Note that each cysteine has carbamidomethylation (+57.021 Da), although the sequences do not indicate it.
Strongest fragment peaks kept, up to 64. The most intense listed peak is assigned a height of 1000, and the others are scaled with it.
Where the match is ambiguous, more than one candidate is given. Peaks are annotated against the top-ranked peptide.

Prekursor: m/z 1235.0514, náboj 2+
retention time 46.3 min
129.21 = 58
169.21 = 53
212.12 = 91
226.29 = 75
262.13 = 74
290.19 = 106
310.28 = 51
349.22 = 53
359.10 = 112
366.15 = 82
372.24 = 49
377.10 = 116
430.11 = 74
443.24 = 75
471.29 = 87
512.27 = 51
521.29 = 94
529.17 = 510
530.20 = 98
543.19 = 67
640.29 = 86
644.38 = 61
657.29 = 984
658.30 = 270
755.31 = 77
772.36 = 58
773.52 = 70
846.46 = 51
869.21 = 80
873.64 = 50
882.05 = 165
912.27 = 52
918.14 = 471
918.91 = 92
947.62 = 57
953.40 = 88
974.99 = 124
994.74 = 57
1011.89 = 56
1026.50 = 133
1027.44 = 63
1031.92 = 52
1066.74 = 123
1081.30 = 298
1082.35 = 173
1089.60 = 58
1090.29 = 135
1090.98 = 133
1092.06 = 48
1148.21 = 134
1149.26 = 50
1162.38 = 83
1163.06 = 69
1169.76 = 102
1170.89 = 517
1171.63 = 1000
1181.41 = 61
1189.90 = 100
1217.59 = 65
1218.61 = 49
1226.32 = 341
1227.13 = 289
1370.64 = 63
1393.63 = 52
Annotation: y2 +YK (310.28) | y4 +PN (521.29) | y6 +D[+21.9819]N (772.36) | y9 +PVI (1081.30) | y19++ (1090.98) | b2 +CE (290.19) | b3 +S (377.10) | b17++ (974.99) | y1-H2O (129.21) | y6-NH3 (755.31) | b3-H2O (359.10) | b4-H2O (430.11) | b12-H2O (1370.64) | a2 (262.13) | a3 (349.22) | b9 or b16++ (918.14) | precursor-H2O++ (1226.32) | y9 isotope (1082.35)
Possible identities:
1. CESAPGCGVWQRPVIDNPNYK with a sodium ion in place of a proton (+21.982 Da); the site is not settled	0.40

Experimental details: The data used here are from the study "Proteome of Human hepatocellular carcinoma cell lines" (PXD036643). Source organism: Homo sapiens. Digestion of the proteins employed trypsin. The mass spectrometer used was Q Exactive HF, with HCD as the fragmentation method. Fragments were measured at unit resolution, so match them within 0.5 m/z.